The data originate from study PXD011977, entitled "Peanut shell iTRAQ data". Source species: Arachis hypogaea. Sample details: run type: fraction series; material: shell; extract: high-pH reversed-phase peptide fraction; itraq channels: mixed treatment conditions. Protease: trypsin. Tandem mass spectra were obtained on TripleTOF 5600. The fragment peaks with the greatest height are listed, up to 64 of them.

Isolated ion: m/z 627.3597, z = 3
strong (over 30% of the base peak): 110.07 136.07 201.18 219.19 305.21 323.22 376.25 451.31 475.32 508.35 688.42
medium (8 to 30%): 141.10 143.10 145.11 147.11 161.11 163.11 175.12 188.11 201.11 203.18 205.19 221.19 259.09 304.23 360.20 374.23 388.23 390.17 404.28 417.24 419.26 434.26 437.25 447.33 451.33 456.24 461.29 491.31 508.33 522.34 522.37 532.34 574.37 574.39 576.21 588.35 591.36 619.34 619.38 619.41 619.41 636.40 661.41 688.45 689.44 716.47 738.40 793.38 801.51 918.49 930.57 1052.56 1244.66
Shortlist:
1. [+304.2054]-AVVNIEENAQGK[+304.2054] [99%]
Molecular formula: C67[13C]14H138N22[15N]2O26
Calculated monoisotopic mass: 1879.0624 Da
Precursor error: -2.8 ppm
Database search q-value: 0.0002
Precursor neutral mass: 1879.057 Da
Peaks accounted for: b1 376.25, b2 475.32, b4 688.42, y1 451.31, cleaved tag 305.21, y2 508.35, b3 574.39, b5 801.51, b6 930.57, b9 1244.66, y3 636.40, a2 447.33, y3-NH3 619.38, int VNIE 456.24, y2-NH3 491.31